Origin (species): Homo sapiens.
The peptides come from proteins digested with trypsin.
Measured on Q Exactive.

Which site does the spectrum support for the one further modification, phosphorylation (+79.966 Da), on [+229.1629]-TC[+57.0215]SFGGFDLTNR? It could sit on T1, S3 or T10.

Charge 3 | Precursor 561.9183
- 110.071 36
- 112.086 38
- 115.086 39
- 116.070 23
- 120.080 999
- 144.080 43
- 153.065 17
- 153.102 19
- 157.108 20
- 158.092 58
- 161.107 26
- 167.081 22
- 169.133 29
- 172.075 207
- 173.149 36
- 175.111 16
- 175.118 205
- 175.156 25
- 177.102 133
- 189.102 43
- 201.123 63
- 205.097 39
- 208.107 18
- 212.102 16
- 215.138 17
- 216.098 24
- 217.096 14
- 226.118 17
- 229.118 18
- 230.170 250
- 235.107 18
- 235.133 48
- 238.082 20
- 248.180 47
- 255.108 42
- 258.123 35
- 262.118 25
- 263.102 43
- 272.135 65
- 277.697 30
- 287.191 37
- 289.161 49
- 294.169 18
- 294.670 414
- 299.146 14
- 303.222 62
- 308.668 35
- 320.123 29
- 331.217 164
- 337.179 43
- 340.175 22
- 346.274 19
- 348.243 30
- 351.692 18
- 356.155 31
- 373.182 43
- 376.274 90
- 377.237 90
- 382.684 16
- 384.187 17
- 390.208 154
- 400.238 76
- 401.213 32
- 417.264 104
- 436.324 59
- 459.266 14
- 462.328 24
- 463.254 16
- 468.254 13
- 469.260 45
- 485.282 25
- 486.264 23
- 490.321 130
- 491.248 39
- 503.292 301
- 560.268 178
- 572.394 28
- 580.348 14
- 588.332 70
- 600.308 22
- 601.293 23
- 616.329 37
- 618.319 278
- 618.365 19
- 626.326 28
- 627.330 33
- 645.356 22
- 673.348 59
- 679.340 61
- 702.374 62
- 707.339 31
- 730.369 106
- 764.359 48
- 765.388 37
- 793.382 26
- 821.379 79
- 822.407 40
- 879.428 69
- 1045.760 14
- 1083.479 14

b1 at 331.217 and b2 at 491.248: consistent with S3, not with T1. y3 at 390.208, y4 at 503.292 and y5 at 618.319 can be matched with the modification on S3, but not with it on T10. Answer: S3 ([+229.1629]-TC[+57.0215]S[+79.9663]FGGFDLTNR).

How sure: 99%
What each peak is:
y1 175.12
y2 289.16
y3 390.21
y4 503.29
y5 618.32
y6 765.39
y7 822.41
y8 879.43
b1 331.22
b2 491.25
y1-18 157.11
y1-17 158.09
y2-17 272.14
y3-17 373.18
y4-18 485.28
y4-17 486.26
y5-18 600.31
y5-17 601.29
b3-98 560.27
b4-98 707.34
b5-98 764.36
b6-98 821.38
b8-98 1083.48
a1 303.22
a2 463.25
int FG-28 177.10
int DL-28 201.12
int FG 205.10
int LT 215.14
int TN 216.10
int DL 229.12
int FD-28 235.11
int FGG 262.12
int FD 263.10
int GFD 320.12
Imm-R-17 112.09
Imm-F 120.08
cleaved tag 230.17